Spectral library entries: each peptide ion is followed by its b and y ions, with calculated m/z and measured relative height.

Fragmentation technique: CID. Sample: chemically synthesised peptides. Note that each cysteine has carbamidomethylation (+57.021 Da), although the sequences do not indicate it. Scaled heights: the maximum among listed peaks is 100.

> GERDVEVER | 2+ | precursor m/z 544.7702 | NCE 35
(914.421 77%) (b8)
(902.469 1%) (y7)
(785.379 26%) (b7)
(746.368 28%) (y6)
(686.310 61%) (b6)
(631.341 40%) (y5)
(557.268 4%) (b5)
(532.273 15%) (y4)
(516.259 9%) (y8^2+)
(458.199 50%) (b4)
(451.738 100%) (y7^2+)
(403.230 50%) (y3)
(343.659 1%) (b6^2+)
(343.172 13%) (b3)
(304.162 7%) (y2)
(229.603 3%) (b4^2+)
(187.071 5%) (b2)
(175.119 37%) (y1)

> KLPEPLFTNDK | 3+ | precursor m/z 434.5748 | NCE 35
(825.487 1%) (b7)
(737.383 4%) (y6)
(678.419 24%) (b6)
(624.299 100%) (y5)
(587.311 2%) (y10^2+)
(578.306 3%) (b10^2+)
(565.334 44%) (b5)
(530.769 3%) (y9^2+)
(520.792 3%) (b9^2+)
(477.230 34%) (y4)
(468.282 23%) (b4)
(463.771 7%) (b8^2+)
(417.721 20%) (y7^2+)
(413.247 45%) (b7^2+)
(376.183 6%) (y3)
(339.713 78%) (b6^2+)
(312.653 51%) (y5^2+)
(283.171 36%) (b5^2+)
(262.140 1%) (y2)
(242.186 2%) (b2)
(239.119 1%) (y4^2+)

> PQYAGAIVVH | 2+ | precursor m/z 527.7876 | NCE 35
(957.515 3%) (y9)
(899.499 25%) (b9)
(829.457 100%) (y8)
(800.430 14%) (b8)
(701.362 11%) (b7)
(666.393 33%) (y7)
(595.356 25%) (y6)
(588.278 7%) (b6)
(538.335 3%) (y5)
(517.241 2%) (b5)
(479.261 4%) (y9^2+)
(467.298 9%) (y4)
(460.219 13%) (b4)
(415.232 2%) (y8^2+)
(389.182 20%) (b3)
(354.214 9%) (y3)
(255.145 7%) (y2)
(226.119 33%) (b2)
(156.077 9%) (y1)

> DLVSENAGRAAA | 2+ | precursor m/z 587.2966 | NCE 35
(1013.501 11%) (b10)
(945.475 2%) (y10)
(942.464 8%) (b9)
(846.406 15%) (y9)
(786.363 4%) (b8)
(759.374 6%) (y8)
(729.341 7%) (b7)
(658.304 3%) (b6)
(630.332 6%) (y7)
(544.261 9%) (b5)
(542.773 100%) (b11^2+)
(529.783 16%) (y11^2+)
(516.289 12%) (y6)
(507.254 99%) (b10^2+)
(473.241 14%) (y10^2+)
(471.736 24%) (b9^2+)
(445.252 6%) (y5)
(423.707 1%) (y9^2+)
(415.219 3%) (b4)
(388.230 2%) (y4)
(380.191 2%) (y8^2+)
(328.187 6%) (b3)
(232.129 2%) (y3)
(229.118 5%) (b2)

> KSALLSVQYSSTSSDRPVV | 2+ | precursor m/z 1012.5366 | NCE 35
(1895.971 6%) (y18)
(1808.939 3%) (y17)
(1737.902 11%) (y16)
(1710.866 7%) (b16)
(1624.818 24%) (y15)
(1554.765 25%) (b15)
(1511.734 90%) (y14)
(1439.738 5%) (b14)
(1424.702 41%) (y13)
(1352.706 9%) (b13)
(1325.633 100%) (y12)
(1265.674 10%) (b12)
(1197.575 77%) (y11)
(1164.626 9%) (b11)
(1077.594 16%) (b10)
(1034.511 65%) (y10)
(990.562 39%) (b9)
(953.997 51%) (b18^2+)
(948.489 41%) (y18^2+)
(947.479 47%) (y9)
(904.463 10%) (b17^2+)
(869.455 3%) (y16^2+)
(860.447 19%) (y8)
(855.936 15%) (b16^2+)
(827.499 24%) (b8)
(812.912 5%) (y15^2+)
(777.886 4%) (b15^2+)
(759.400 26%) (y7)
(756.370 2%) (y14^2+)
(720.372 2%) (b14^2+)
(712.854 2%) (y13^2+)
(699.440 33%) (b7)
(676.856 4%) (b13^2+)
(672.367 14%) (y6)
(663.320 6%) (y12^2+)
(633.340 3%) (b12^2+)
(600.372 8%) (b6)
(599.291 4%) (y11^2+)
(585.336 6%) (y5)
(582.817 5%) (b11^2+)
(513.340 20%) (b5)
(495.785 2%) (b9^2+)
(470.309 33%) (y4)
(400.255 4%) (b4)
(314.207 2%) (y3)

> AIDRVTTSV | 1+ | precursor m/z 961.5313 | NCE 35
(844.452 17%) (b8)
(777.410 4%) (y7)
(757.420 5%) (b7)
(662.383 100%) (y6)
(656.373 2%) (b6)
(555.325 4%) (b5)
(456.257 15%) (b4)

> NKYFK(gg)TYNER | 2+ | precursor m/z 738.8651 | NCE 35
(1302.611 5%) (b9)
(1234.585 70%) (y8)
(1173.569 3%) (b8)
(1071.522 74%) (y7)
(1059.526 4%) (b7)
(924.453 34%) (y6)
(896.462 6%) (b6)
(795.415 16%) (b5)
(682.315 100%) (y5)
(651.809 2%) (b9^2+)
(617.796 8%) (y8^2+)
(587.288 3%) (b8^2+)
(581.268 16%) (y4)
(553.277 18%) (b4)
(536.265 4%) (y7^2+)
(530.267 2%) (b7^2+)
(462.730 1%) (y6^2+)
(448.735 1%) (b6^2+)
(418.204 8%) (y3)
(406.208 22%) (b3)
(304.162 3%) (y2)
(243.145 10%) (b2)

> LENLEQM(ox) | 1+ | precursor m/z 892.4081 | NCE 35
(779.324 2%) (y6)
(727.362 100%) (b6)
(650.281 46%) (y5)
(599.304 37%) (b5)
(536.238 23%) (y4)
(470.261 14%) (b4)
(423.154 15%) (y3)
(357.177 15%) (b3)
(294.112 30%) (y2)

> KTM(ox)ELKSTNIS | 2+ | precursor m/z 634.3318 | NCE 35
(1139.561 25%) (y10)
(1049.530 6%) (b9)
(1038.514 6%) (y9)
(935.487 6%) (b8)
(891.478 4%) (y8)
(834.439 3%) (b7)
(762.436 14%) (y7)
(747.407 28%) (b6)
(649.352 9%) (y6)
(619.312 50%) (b5)
(581.810 100%) (b10^2+)
(570.284 6%) (y10^2+)
(525.268 10%) (b9^2+)
(521.257 3%) (y5)
(519.760 2%) (y9^2+)
(506.228 14%) (b4)
(468.247 2%) (b8^2+)
(446.243 1%) (y8^2+)
(434.225 2%) (y4)
(417.723 1%) (b7^2+)
(381.721 1%) (y7^2+)
(377.185 5%) (b3)
(333.177 2%) (y3)
(230.150 3%) (b2)

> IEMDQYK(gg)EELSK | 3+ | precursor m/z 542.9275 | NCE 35
(1151.504 1%) (b8)
(1010.515 2%) (y7)
(847.452 4%) (y6)
(780.323 3%) (b6)
(757.346 42%) (y11^2+)
(740.835 1%) (b11^2+)
(692.824 100%) (y10^2+)
(640.777 1%) (b9^2+)
(627.304 9%) (y9^2+)
(617.260 3%) (b5)
(605.314 12%) (y5)
(569.791 4%) (y8^2+)
(511.734 2%) (b7^2+)
(505.761 8%) (y7^2+)
(489.201 4%) (b4)
(476.271 4%) (y4)
(424.230 6%) (y6^2+)
(347.229 3%) (y3)
(243.134 19%) (b2)
(234.145 3%) (y2)

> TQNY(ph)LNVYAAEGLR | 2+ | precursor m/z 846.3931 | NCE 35
(1517.667 6%) (b13)
(1462.673 14%) (y12)
(1404.583 1%) (b12)
(1348.630 12%) (y11)
(1347.562 7%) (b11)
(1218.519 8%) (b10)
(1147.482 12%) (b9)
(1105.600 23%) (y10)
(1076.445 13%) (b8)
(992.516 32%) (y9)
(913.382 38%) (b7)
(878.473 22%) (y8)
(814.313 20%) (b6)
(779.405 100%) (y7)
(731.840 14%) (y12^2+)
(700.270 15%) (b5)
(674.818 3%) (y11^2+)
(616.341 37%) (y6)
(587.186 18%) (b4)
(553.304 2%) (y10^2+)
(545.304 33%) (y5)
(496.762 2%) (y9^2+)
(474.267 14%) (y4)
(439.740 1%) (y8^2+)
(345.224 12%) (y3)
(344.156 2%) (b3)
(288.203 2%) (y2)

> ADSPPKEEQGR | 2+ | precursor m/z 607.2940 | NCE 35
(940.485 3%) (y8)
(854.389 2%) (b8)
(843.432 11%) (y7)
(746.379 2%) (y6)
(618.284 4%) (y5)
(596.304 3%) (b6)
(514.262 100%) (y9^2+)
(489.242 2%) (y4)
(470.746 36%) (y8^2+)
(422.220 8%) (y7^2+)
(360.199 2%) (y3)

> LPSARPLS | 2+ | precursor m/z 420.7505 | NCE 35
(727.410 6%) (y7)
(630.357 26%) (y6)
(543.325 3%) (y5)
(525.314 3%) (b5)
(472.288 2%) (y4)
(369.213 2%) (b4)
(368.229 5%) (b7^2+)
(364.208 100%) (y7^2+)
(316.187 4%) (y3)
(311.687 2%) (b6^2+)
(298.176 1%) (b3)
(211.144 11%) (b2)